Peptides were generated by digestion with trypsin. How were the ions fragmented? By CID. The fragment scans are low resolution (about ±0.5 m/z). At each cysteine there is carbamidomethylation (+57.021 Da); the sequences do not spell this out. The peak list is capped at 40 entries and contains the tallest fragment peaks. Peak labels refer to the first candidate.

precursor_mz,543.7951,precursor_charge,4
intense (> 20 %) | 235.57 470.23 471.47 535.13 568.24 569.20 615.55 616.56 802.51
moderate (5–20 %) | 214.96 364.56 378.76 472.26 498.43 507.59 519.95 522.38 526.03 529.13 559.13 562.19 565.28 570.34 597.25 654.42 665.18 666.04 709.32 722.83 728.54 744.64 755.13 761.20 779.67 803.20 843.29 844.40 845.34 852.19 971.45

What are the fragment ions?
- 214.96: b2
- 235.57: y4^2+
- 470.23: y4
- 522.38: b9^2+
- 565.28: y9^2+
- 597.25: b5-H2O
- 615.55: y10^2+ or b5
- 665.18: y11^2+
- 709.32: b12^2+
- 722.83: y12^2+
- 728.54: b6
- 779.67: y13^2+
- 802.51: b13^2+
- 843.29: b7
- 844.40: b7 M+1
- 852.19: b14^2+

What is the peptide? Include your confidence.
1. TLWTILDVTDQMWVPVVR	near certain, 99%

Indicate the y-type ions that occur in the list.
y4, y9, y11, y12 and y13.